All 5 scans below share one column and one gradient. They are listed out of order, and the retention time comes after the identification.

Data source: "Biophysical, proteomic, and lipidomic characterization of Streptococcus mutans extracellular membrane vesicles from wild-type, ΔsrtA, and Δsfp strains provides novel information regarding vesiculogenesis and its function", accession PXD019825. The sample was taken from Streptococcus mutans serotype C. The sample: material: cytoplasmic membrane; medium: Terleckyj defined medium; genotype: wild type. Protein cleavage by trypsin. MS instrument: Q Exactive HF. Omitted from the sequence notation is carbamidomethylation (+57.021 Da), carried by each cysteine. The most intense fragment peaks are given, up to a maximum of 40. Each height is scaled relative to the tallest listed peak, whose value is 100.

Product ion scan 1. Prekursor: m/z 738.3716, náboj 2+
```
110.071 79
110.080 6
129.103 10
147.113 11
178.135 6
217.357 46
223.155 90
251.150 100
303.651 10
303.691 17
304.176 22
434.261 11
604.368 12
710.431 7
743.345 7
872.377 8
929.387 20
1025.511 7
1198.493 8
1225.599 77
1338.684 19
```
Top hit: HLAEEYEGISSIK
Conf.: high
Ion assignments: b2 at 251.150; a2 at 223.155; imm(H) at 110.071; y11 at 1225.599; b3-H2O at 304.176; b8 at 929.387; y12 at 1338.684; y6 at 604.368; y4 at 434.261; y1 at 147.113; y1-H2O at 129.103; b7 at 872.377; b6 at 743.345; y9 at 1025.511
Recorded at 43.4 min

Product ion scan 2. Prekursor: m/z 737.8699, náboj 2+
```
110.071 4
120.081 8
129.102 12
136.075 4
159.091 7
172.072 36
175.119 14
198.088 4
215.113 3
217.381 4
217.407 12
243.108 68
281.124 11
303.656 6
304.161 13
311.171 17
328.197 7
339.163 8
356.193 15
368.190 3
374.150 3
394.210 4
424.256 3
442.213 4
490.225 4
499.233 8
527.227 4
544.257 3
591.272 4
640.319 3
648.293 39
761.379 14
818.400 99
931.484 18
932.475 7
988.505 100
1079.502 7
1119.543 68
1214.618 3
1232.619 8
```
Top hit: GNALMGIGIGTGEER
Conf.: high
Ion assignments: y10 at 988.505; y8 at 818.400; b3 at 243.108; y11 at 1119.543; y6 at 648.293; b2 at 172.072; y9 at 931.484; b4 at 356.193; y1 at 175.119; y7 at 761.379; y2 at 304.161; y12 at 1232.619; b4-NH3 at 339.163; a4 at 328.197; y4 at 490.225; b6-NH3 at 527.227; y5 at 591.272; y12-H2O at 1214.618; b6 at 544.257; a3 at 215.113
Recorded at 66.0 min

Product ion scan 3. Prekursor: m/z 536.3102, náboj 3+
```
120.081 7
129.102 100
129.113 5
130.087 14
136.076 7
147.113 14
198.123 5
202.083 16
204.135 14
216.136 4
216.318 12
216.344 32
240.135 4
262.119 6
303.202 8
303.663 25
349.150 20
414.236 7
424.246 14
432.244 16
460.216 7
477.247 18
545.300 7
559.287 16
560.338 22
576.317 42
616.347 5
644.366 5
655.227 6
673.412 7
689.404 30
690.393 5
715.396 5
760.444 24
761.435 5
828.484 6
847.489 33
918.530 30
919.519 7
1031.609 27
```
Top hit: KSNFVLASSLKEVGK
Conf.: high
Ion assignments: y1-H2O at 129.102; b5 at 576.317; y8 at 847.489; y9 at 918.530; b6 at 689.404; y10 at 1031.609; b7 at 760.444; y5 at 560.338; int SNF at 349.150; b4 at 477.247; int SN at 202.083; b5-NH3 at 559.287; y4 at 432.244; y1-NH3 at 130.087; b8²⁺ at 424.246; y1 at 147.113; y2 at 204.135; y3 at 303.202; imm(F) at 120.081; y6 at 673.412; y4-H2O at 414.236; b4-NH3 at 460.216; int NF at 262.119; b2-H2O at 198.123; b2 at 216.136
Recorded at 41.0 min

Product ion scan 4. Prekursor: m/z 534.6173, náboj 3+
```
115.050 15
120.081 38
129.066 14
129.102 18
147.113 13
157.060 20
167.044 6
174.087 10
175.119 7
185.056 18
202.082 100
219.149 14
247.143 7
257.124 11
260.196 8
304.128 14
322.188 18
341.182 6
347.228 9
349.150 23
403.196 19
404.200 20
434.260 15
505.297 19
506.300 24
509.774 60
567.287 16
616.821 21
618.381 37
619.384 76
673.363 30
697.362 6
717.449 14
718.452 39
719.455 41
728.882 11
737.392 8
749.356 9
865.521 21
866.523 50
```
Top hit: GAQIVDLRSPNEFR
Conf.: high
Ion assignments: y8²⁺ at 509.774; imm(F) at 120.081; y11²⁺ at 673.363; y10²⁺ at 616.821; y2 at 322.188; y9²⁺ at 567.287; b2 at 129.066; y12-NH3²⁺ at 728.882; b3 at 257.124; y6 at 749.356; y12²⁺ at 737.392; y1 at 175.119
Probable co-eluting peptide: SNFVLASSLK/2 at m/z 533.30, with y1 at 147.113; b2 at 202.082; y2 at 260.196; y3 at 347.228; b3 at 349.150; y4 at 434.260; y5 at 505.297; y6 at 618.381; y7 at 717.449
Recorded at 53.1 min

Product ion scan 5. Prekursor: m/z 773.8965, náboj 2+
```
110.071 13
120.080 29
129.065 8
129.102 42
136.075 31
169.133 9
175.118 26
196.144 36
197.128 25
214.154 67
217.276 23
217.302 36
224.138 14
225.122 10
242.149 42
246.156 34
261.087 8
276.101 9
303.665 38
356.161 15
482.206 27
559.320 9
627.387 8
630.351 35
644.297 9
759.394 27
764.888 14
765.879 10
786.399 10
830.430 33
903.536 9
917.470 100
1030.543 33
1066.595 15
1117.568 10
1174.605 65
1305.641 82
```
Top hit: QLMGSLSAEAAIEAR
Conf.: high
Ion assignments: y9 at 917.470; y13 at 1305.641; a2 at 214.154; y12 at 1174.605; b2 at 242.149; y6 at 630.351; y2 at 246.156; y10 at 1030.543; y8 at 830.430; y7 at 759.394; y1 at 175.118; b3-NH3 at 356.161; b2-H2O at 224.138; parent-H2O²⁺ at 764.888; b2-NH3 at 225.122; y11 at 1117.568; y5 at 559.320; int MGS at 276.101
Recorded at 70.3 min